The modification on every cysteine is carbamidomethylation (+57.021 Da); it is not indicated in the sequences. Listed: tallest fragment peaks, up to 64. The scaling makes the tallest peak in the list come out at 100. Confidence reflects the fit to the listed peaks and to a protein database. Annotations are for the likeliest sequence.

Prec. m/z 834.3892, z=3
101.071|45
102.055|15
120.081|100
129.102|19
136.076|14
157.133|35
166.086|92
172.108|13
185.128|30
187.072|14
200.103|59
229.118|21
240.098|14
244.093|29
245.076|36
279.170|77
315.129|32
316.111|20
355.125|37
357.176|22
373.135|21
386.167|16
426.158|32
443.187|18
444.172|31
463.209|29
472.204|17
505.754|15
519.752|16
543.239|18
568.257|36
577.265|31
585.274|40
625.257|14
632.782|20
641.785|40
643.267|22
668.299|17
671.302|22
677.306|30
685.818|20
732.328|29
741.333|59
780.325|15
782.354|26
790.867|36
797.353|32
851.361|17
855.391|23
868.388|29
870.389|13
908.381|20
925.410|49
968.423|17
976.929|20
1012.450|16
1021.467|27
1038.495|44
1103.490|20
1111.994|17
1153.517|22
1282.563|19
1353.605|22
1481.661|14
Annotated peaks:
mz,ion
120.081,imm F
166.086,y1
279.170,y2
200.103,b2
741.333,b14++
925.410,b9
101.071,a1
1038.495,b10
641.785,b12++
585.274,b5
355.125,int. EQD-H2O
790.867,b15++
245.076,int. DE
157.133,int. AL-CO
315.129,int. QDA
797.353,b7
577.265,b11++
444.172,int. DEAQ
677.306,b13++
185.128,int. AL
463.209,b9++
244.093,int. QD
732.328,b14-H2O++
868.388,b8
1021.467,b10-NH3
782.354,b15-NH3++
855.391,b16++
1353.605,b13
1153.517,b11
357.176,int. QVE
373.135,int. EQD
229.118,int. ID
908.381,b9-NH3
632.782,b12-H2O++
976.929,b18++
316.111,int. DEA
1103.490,b21-NH3++
1282.563,b12
443.187,int. QDAQ
668.299,b13-H2O++
968.423,b18-NH3++
851.361,b8-NH3
1111.994,b21++
472.204,int. VEQD
1012.450,b19++
519.752,b10++
386.167,int. DAQA
102.055,imm E
780.325,b7-NH3
187.072,int. DA
1481.661,b14
172.108,a2
Candidate sequences:
- QANRDPDAGIDEAQVEQDAQALF	almost certain, 99%
Formula: C104H161N31O41; Calculated mass: 2500.1466 Da; Precursor mass error: -0.3 ppm; Intensity explained: 87%; Cleavages seen: 16 of 22; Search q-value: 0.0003; From protein: Annexin A5 (ANXA5, P08758); Location: 158-180; Organism: Homo sapiens

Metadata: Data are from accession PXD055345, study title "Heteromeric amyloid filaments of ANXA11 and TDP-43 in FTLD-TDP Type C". The analysed material came from Homo sapiens. Conditions of this sample: material: prefrontal cortex, sarkosyl-insoluble filament extract; clinical group: FTLD-TDP type C; extract: sarkosyl-insoluble, chymotrypsin digest; fraction: 1. The enzyme used for digestion was chymotrypsin. Fragmentation was carried out by HCD, with Q Exactive Plus as the instrument.